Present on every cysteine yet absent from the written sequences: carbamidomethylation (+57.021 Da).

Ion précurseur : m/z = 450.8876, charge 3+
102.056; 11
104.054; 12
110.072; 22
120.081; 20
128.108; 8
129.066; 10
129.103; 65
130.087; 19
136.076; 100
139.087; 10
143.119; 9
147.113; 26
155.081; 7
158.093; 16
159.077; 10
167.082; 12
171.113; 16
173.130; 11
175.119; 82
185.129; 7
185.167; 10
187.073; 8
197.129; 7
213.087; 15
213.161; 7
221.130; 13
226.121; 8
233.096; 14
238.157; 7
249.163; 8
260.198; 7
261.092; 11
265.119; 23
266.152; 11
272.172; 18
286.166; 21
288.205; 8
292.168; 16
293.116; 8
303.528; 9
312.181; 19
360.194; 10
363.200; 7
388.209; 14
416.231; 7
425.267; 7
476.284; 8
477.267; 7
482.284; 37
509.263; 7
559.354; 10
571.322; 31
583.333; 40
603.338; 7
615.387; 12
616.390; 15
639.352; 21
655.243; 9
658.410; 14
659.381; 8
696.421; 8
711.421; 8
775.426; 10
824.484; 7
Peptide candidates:
1) YEM[Oxidation]SGALTGLHR: very high
Modified residues: oxidation on M3; Formula: C57H91N17O19S; Precursor error: +0.9 ppm; Explained intensity: 41%; Residues whose order the peaks leave open: Y1-E2, M3-S4, G5-A6
Assigned peaks: 136.076 (imm. Y) | 175.119 (y1) | 583.333 (y5) | 482.284 (y4) | 265.119 (a2) | 110.072 (imm. H) | 312.181 (y2) | 292.168 (y5++) | 158.093 (y1-NH3) | 104.054 (imm. M) | 102.056 (imm. E) | 655.243 (b6) | 293.116 (b2) | 696.421 (y6) | 425.267 (y3) | 824.484 (y8)

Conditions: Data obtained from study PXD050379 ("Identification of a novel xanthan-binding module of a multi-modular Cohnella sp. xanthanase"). The sample analysed here came from Cohnella sp. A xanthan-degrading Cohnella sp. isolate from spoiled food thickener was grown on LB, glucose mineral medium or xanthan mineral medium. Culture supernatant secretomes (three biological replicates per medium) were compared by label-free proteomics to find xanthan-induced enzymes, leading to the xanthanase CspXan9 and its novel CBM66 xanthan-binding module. Culture supernatants in LDS buffer, short NuPAGE run, in-gel trypsin digestion; nanoLC C18 110 min gradient on Q Exactive HF-X, positive DDA HCD; MaxQuant LFQ. The sample: strain: 56 VKM B-36720; genome: JAZDQE000000000; material: culture supernatant (secretome); extract: in-gel tryptic digest. For digestion, trypsin was used. Spectra were acquired by HCD fragmentation.